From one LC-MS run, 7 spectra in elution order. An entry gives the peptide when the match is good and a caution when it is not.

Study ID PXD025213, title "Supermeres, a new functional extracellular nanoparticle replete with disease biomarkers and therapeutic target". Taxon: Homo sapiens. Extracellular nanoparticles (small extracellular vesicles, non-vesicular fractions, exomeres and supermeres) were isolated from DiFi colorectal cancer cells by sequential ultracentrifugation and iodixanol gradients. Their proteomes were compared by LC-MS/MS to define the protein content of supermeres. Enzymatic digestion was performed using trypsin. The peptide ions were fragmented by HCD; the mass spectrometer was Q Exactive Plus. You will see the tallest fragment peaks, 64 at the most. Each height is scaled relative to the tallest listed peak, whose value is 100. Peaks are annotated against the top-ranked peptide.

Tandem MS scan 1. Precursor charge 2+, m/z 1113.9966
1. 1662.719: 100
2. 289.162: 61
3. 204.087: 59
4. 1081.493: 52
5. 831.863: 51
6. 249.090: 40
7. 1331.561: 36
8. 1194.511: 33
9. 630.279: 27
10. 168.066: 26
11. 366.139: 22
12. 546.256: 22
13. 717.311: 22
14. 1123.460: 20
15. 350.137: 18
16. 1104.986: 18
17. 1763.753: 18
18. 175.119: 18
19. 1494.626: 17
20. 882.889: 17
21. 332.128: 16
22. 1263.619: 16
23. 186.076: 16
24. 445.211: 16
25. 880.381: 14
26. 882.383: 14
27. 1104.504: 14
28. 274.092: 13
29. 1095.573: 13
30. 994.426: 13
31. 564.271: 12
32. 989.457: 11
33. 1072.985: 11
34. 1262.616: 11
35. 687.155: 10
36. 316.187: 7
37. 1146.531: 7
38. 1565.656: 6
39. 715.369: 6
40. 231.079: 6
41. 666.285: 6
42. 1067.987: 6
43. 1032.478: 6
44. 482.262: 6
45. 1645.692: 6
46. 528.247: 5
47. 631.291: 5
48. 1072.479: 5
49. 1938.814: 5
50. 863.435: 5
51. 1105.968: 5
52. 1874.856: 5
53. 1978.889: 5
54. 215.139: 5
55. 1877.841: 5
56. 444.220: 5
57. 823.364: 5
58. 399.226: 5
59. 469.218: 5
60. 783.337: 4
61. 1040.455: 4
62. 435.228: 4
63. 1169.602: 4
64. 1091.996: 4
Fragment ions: 175.12 [y1]; 215.14 [int(TL)]; 231.08 [b2-H2O]; 249.09 [b2]; 289.16 [y2]; 316.19 [int(TTL)]; 332.13 [b3-H2O]; 350.14 [b3]; 399.23 [b4-CH4SO]; 445.21 [b4-H2O]; 469.22 [int(PAYH)]; 546.26 [b5-H2O]; 564.27 [b5]; 630.28 [y5]; 666.29 [y11^2]; 717.31 [y6]; 783.34 [y13^2]; 831.86 [y14^2]; 880.38 [y7]; 882.38 [y15^2]; 882.89 [y15^2 M+1]; 989.46 [y17^2]; 994.43 [y8]; 1032.48 [b9]; 1081.49 [parent-CH4SO^2]; 1104.50 [parent-H2O^2]; 1104.99 [parent-NH3^2]; 1123.46 [y9]; 1194.51 [y10]; 1331.56 [y11]; 1494.63 [y12]; 1565.66 [y13]; 1645.69 [y14-NH3]; 1662.72 [y14]; 1763.75 [y15]
ID: M[Oxidation]TTLTPAYHAENYSPEDNR picked at isotope +1 0.99

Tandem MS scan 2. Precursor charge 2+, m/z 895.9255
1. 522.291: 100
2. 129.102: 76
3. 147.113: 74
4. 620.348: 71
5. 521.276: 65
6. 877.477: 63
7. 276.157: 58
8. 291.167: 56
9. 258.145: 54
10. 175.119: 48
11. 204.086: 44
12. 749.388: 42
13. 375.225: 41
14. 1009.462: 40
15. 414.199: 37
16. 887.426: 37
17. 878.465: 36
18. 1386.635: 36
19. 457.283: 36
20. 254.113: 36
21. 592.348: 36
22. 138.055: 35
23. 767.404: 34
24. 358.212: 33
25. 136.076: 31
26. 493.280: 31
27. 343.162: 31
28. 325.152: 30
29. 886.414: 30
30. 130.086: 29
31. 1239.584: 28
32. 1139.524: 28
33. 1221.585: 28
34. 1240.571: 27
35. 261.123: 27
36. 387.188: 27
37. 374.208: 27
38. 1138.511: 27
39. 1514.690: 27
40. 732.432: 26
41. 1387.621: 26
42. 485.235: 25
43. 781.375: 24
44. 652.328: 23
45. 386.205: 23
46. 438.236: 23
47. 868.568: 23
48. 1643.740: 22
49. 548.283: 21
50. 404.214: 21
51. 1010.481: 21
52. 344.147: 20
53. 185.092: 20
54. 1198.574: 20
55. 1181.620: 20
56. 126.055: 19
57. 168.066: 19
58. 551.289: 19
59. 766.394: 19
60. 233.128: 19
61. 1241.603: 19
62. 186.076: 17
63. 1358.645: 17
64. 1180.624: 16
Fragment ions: 129.10 [y1-H2O]; 130.09 [y1-NH3]; 136.08 [immonium Y]; 147.11 [y1]; 258.15 [y2-H2O]; 276.16 [y2]; 386.21 [y3-H2O]; 387.19 [y3-NH3]; 404.21 [y3]; 548.28 [b4]; 551.29 [y4]; 652.33 [y5]; 766.39 [b6]; 767.40 [b6 M+1]; 781.38 [y6]; 886.41 [parent-H2O^2]; 1009.46 [b8]; 1138.51 [b9]; 1139.52 [b9 M+1]; 1239.58 [b10]; 1358.65 [a11]; 1386.64 [b11]; 1514.69 [b12]; 1643.74 [b13]
ID: VRYEAFQDETFQEK picked at isotope +1 0.99

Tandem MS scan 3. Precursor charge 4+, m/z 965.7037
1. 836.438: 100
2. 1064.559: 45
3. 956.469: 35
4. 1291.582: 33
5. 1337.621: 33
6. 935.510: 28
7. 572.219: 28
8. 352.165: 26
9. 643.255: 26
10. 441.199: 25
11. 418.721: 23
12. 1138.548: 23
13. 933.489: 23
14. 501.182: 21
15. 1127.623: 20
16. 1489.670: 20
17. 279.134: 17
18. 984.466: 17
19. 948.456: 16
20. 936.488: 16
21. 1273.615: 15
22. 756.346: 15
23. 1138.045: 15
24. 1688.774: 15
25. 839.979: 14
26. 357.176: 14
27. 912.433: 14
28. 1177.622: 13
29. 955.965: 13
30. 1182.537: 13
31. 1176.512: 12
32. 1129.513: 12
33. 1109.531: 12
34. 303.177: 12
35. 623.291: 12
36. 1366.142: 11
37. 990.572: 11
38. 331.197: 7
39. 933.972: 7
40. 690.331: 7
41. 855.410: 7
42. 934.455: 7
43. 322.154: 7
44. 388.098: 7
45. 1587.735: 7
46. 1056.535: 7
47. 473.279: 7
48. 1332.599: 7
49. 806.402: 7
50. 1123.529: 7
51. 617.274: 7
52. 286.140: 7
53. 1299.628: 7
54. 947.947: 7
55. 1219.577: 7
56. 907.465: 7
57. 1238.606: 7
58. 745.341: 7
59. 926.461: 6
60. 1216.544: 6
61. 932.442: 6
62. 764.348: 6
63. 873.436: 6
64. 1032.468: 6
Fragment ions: 357.18 [int(NIE)]; 418.72 [y7^2]; 690.33 [int(PNNQHV)]; 836.44 [y7]; 935.51 [y8]; 1032.47 [y17-NH3^2]; 1064.56 [y9]; 1129.51 [b10]; 1138.05 [y19^2]; 1138.55 [y19^2 M+1]; 1177.62 [y10]; 1219.58 [y20^2]
ID: AQGTFNSPYYPGHYPPNIDC[Carbamidomethyl]TWNIEVPNNQHVK picked at isotope +2 0.35; or AQGTFN[Deamidated]SPYYPGHYPPNIDC[Carbamidomethyl]TWNIEVPNNQHVK picked at isotope +1 0.15
A deamidated peptide is hard to tell from a heavier isotope of the unmodified one.

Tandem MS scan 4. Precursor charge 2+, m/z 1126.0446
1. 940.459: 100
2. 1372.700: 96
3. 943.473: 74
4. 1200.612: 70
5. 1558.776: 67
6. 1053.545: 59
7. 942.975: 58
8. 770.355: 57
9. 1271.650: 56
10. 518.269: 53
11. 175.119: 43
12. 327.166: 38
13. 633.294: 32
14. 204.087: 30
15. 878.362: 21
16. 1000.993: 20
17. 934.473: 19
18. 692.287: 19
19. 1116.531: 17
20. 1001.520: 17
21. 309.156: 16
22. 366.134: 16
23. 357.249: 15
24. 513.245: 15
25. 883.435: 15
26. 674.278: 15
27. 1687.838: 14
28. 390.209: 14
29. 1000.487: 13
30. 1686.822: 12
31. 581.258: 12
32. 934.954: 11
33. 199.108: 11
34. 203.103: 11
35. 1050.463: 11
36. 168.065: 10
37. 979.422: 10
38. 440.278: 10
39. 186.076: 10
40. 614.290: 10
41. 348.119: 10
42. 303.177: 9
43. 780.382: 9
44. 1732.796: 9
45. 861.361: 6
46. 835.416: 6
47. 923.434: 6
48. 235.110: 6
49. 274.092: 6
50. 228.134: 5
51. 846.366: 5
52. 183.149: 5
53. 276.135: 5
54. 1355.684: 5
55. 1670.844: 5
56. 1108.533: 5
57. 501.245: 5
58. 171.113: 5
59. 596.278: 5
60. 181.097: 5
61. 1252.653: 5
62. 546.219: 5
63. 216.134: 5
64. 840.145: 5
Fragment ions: 171.11 [int(LG)]; 175.12 [y1]; 181.10 [int(PT-H2O)]; 199.11 [int(PT)]; 303.18 [y2]; 309.16 [int(PTQ-H2O)]; 327.17 [int(PTQ)]; 348.12 [b3-H2O]; 366.13 [b3]; 390.21 [y3]; 501.25 [y4-NH3]; 513.25 [int(PTQW)]; 518.27 [y4]; 546.22 [b5-H2O]; 614.29 [int(PTQWT)]; 633.29 [y5]; 674.28 [b6-H2O]; 692.29 [b6]; 770.36 [y6]; 835.42 [y14-NH3^2]; 878.36 [b7]; 883.44 [y7]; 923.43 [y8-NH3]; 940.46 [y8]; 942.98 [y16^2]; 943.47 [y16^2 M+1]; 979.42 [b8]; 1000.49 [y17^2]; 1000.99 [y17^2 M+1]; 1050.46 [b9]; 1053.55 [y9]; 1116.53 [parent-H2O^2]; 1200.61 [y10]; 1271.65 [y11]; 1355.68 [y12-NH3]; 1372.70 [y12]; 1558.78 [y13]; 1686.82 [y14]; 1687.84 [y14 M+1]; 1732.80 [b15]
ID: YSDPTQWTAFLGLHDQSQR picked at isotope +1 0.99

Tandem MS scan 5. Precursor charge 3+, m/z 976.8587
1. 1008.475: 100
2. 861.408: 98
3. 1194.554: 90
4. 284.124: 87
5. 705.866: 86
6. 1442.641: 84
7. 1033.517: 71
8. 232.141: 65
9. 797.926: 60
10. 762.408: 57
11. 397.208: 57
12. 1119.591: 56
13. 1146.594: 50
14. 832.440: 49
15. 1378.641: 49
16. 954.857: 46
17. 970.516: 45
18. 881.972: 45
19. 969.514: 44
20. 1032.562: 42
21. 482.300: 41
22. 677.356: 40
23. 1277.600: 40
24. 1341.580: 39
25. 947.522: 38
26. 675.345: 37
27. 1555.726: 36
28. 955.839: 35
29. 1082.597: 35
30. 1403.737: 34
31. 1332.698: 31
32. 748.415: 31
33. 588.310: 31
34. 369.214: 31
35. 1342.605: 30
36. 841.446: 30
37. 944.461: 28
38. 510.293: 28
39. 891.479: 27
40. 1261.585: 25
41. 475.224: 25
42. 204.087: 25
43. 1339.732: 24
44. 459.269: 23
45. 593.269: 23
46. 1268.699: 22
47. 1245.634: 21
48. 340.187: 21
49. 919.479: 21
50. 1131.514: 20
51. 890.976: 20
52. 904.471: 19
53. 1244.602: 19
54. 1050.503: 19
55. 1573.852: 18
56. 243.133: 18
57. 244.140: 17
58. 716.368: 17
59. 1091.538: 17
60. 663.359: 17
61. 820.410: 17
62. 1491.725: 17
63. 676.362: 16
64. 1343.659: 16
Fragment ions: 232.14 [y2]; 244.14 [b2]; 475.22 [y5]; 588.31 [y6]; 593.27 [b5]; 677.36 [b12^2]; 705.87 [b13^2]; 716.37 [y7]; 762.41 [b14^2]; 797.93 [b15^2]; 820.41 [b7]; 832.44 [b16-H2O^2]; 841.45 [b16^2]; 881.97 [b17-H2O^2]; 890.98 [b17^2]; 891.48 [a8]; 904.47 [y18^2]; 919.48 [b8]; 947.52 [b18^2]; 969.51 [y10-CH4SO]; 970.52 [parent-NH3^3]; 1032.56 [b9]; 1033.52 [y10]; 1082.60 [y11-CH4SO]; 1119.59 [b10]; 1146.59 [y11]; 1268.70 [y13-CH4SO]; 1332.70 [y13]; 1339.73 [y14-CH4SO]; 1403.74 [y14]; 1573.85 [y16]
ID: SRPHDNIVISPHGIASVLGM[Oxidation]LQLGADGR picked at isotope +2 0.99

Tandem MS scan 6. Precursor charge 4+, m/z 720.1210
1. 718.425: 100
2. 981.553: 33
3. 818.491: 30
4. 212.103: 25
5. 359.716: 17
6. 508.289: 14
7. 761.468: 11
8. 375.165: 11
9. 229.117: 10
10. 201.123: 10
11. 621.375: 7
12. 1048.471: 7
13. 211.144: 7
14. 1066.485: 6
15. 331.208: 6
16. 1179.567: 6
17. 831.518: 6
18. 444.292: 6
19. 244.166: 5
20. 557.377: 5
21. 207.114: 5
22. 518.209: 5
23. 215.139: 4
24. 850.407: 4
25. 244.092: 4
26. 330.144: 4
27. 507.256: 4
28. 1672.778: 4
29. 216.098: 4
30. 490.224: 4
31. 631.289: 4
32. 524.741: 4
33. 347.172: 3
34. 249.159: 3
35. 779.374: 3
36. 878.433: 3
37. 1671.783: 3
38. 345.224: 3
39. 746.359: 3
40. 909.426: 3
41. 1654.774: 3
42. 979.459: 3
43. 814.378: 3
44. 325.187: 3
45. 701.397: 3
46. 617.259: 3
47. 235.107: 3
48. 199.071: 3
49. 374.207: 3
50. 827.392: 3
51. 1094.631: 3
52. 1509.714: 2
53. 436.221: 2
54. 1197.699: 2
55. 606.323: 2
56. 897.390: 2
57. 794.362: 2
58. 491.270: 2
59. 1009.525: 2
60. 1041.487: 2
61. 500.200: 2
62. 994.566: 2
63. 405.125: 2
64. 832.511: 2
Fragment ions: 201.12 [a2]; 211.14 [int(LP)]; 212.10 [int(PN)]; 216.10 [int(NE-CO)]; 229.12 [b2]; 244.09 [int(NE)]; 345.22 [y3]; 359.72 [y6^2]; 374.21 [int(YLP)]; 375.17 [int(YPN)]; 405.13 [int(DSSD)]; 491.27 [y4-NH3]; 500.20 [b5-H2O]; 508.29 [y4]; 518.21 [b5]; 621.38 [y5]; 631.29 [b6]; 701.40 [y6-NH3]; 718.43 [y6]; 746.36 [b13-NH3^2]; 794.36 [b7]; 827.39 [b14-H2O^2]; 831.52 [y7]; 994.57 [y8]; 1654.77 [b14-NH3]; 1671.78 [b14]; 1672.78 [b14 M+1]
ID: LDSSDIYNELKETYPNYLPLYVAR picked at isotope +1 0.75; or LDSSDIYN[Deamidated]ELKETYPNYLPLYVAR 0.05
A deamidated peptide is hard to tell from a heavier isotope of the unmodified one.

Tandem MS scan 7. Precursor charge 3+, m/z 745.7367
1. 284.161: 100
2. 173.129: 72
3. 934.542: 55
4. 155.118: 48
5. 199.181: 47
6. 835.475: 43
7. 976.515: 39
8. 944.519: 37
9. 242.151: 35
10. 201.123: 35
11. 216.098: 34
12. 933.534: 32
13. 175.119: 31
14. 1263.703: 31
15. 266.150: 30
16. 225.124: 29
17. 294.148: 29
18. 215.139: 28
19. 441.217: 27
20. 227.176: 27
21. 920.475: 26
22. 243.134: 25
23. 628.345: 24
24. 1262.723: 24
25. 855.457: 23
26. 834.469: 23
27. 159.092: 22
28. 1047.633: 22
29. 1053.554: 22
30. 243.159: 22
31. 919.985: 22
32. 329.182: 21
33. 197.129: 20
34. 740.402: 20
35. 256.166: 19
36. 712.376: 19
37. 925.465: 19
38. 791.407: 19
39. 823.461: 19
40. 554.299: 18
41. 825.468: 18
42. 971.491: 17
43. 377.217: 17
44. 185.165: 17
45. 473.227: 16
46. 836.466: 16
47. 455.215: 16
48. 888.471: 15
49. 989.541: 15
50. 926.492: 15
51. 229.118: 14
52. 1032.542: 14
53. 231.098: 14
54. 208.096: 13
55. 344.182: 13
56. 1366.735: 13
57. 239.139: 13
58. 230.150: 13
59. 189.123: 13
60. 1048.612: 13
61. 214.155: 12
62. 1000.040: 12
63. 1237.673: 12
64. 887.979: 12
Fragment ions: 230.15 [y2-CH4SO]; 256.17 [a2]; 266.15 [b2-H2O]; 284.16 [b2]; 294.15 [y2]; 344.18 [int(LET)]; 377.22 [y3-CH4SO]; 441.22 [y3]; 473.23 [int(LETE)]; 554.30 [y4]; 740.40 [y12^2]; 823.46 [y14-CH4SO^2]; 855.46 [y14^2]; 887.98 [y15-CH4SO^2]; 919.99 [y15^2]; 925.47 [y7]; 944.52 [y16-CH4SO^2]; 976.52 [y16^2]; 1053.55 [y8]; 1237.67 [y10]; 1366.74 [y11]
ID: [Acetyl]-LQLETEIEALKEELLFM[Oxidation]K 0.70